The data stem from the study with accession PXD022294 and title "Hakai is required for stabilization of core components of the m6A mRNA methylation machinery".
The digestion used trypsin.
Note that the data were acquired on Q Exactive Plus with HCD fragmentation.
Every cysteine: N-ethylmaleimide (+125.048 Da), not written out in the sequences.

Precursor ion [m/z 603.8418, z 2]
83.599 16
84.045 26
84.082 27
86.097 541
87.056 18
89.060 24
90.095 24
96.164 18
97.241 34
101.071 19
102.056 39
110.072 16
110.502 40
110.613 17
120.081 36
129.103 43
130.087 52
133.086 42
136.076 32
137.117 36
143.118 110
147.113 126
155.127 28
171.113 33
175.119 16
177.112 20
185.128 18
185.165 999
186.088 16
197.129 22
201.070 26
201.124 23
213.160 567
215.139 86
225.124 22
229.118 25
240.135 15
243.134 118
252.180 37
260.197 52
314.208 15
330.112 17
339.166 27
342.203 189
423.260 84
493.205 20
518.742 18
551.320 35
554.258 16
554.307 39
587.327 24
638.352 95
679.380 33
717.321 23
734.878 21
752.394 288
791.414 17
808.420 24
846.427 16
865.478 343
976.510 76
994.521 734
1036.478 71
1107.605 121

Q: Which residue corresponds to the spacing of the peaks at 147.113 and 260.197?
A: It works out to 113.084, which fits leucine or isoleucine (L/I) (residue mass 113.084).

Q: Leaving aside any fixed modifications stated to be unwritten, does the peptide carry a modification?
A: Negative.

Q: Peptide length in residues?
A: 10 amino acid residues.

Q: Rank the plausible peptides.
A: VLELNSQYLK
Confidence: 0.99
Could also be: n/a

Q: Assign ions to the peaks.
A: 185.165: a2, 994.521: y8, 213.160: b2, 86.097: imm. L/I, 865.478: y7, 752.394: y6, 342.203: b3, 147.113: y1, 1107.605: y9, 243.134: internal-LE, 638.352: y5, 215.139: internal-LE-CO, 423.260: y3, 976.510: y8-H2O, 260.197: y2, 130.087: y1-NH3, 129.103: y1-H2O, 102.056: imm. E, 554.307: y9++, 551.320: y4, 136.076: imm. Y, 84.082: imm. K-NH3, 84.045: imm. E-H2O, 225.124: internal-LE-H2O, 493.205: internal-NSQY, 101.071: imm. Q, 87.056: imm. N, 314.208: a3

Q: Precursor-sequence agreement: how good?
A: A theoretical m/z of 603.8401 puts the error at +2.9 ppm.